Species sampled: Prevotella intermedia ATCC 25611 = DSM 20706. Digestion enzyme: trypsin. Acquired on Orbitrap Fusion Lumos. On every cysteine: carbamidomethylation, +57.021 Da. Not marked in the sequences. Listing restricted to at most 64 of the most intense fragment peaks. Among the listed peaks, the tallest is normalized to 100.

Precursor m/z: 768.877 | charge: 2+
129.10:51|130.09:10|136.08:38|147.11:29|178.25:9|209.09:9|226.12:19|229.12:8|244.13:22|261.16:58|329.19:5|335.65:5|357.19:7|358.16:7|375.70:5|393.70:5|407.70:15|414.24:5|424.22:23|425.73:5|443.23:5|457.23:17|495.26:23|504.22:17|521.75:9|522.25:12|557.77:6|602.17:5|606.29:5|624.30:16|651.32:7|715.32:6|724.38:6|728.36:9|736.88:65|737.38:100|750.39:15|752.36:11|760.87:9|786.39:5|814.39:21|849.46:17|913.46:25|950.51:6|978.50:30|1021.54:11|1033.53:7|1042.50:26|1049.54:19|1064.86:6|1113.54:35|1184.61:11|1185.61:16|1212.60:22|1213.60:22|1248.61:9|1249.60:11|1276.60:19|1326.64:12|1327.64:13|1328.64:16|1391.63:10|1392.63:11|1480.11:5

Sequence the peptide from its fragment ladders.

The 2+ precursor ion, m/z 768.877, has neutral mass 1535.739 Da.

y series, C-terminal residue first, counted from water plus a proton (19.018):
y1 147.11: +128.09 = K
y2 261.16: +114.05 = N
y3 424.22: +163.06 = Y
y4 495.26: +71.04 = A
y5 624.30: +129.04 = E
y 1033.53: +409.23 = unidentified residues
Difference between MH+ and the last y ion: 503.22 = unidentified residues

b ions read from the N-terminal end; the starting point is a proton (1.007):
b 357.19: +356.18 = unidentified residues
b 504.22: +147.03 = M(+15.99)
b 715.32: +211.10 = a gap that fits N + P (order open)
b 814.39: +99.07 = V
b 913.46: +99.07 = V
b 1042.50: +129.04 = E
b 1113.54: +71.04 = A
b 1276.60: +163.06 = Y
Subtract the last b ion from the whole peptide (MH+, less water): 242.14 = a gap that fits E + L/I, or K + N (order open)

From these steps alone: [356.18]M(+15.99)[211.10]VVEAYNK.

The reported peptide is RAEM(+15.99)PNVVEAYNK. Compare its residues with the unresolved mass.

356.18 Da is RAE, whose residues add up to 356.181.
211.10 Da is PN, whose residues add up to 211.096.
Whole peptide: calculated 1535.740 Da, measured 1535.739.

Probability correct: 0.99
Matched peaks: 129.10 = y1-H2O | 130.09 = y1-NH3 | 136.08 = imm Y | 147.11 = y1 | 229.12 = int. VE | 244.13 = y2-NH3 | 261.16 = y2 | 329.19 = a3 | 357.19 = b3 | 358.16 = b6 2+ | 407.70 = b7 2+ | 424.22 = y3 | 457.23 = b8 2+ | 495.26 = y4 | 504.22 = b4 | 521.75 = b9 2+ | 606.29 = y5-H2O | 624.30 = y5 | 651.32 = b6-CH4SO | 715.32 = b6 | 736.88 = precursor-CH4SO 2+ | 737.38 = precursor-CH4SO 2+ iso1 | 750.39 = b7-CH4SO | 786.39 = a7 | 814.39 = b7 | 849.46 = b8-CH4SO | 913.46 = b8 | 978.50 = b9-CH4SO | 1033.53 = y9 | 1042.50 = b9 | 1049.54 = b10-CH4SO | 1113.54 = b10 | 1212.60 = b11-CH4SO | 1213.60 = b11-CH4SO iso1 | 1248.61 = a11 | 1249.60 = a11 iso1 | 1276.60 = b11 | 1326.64 = b12-CH4SO | 1327.64 = b12-CH4SO iso1 | 1328.64 = b12-CH4SO iso2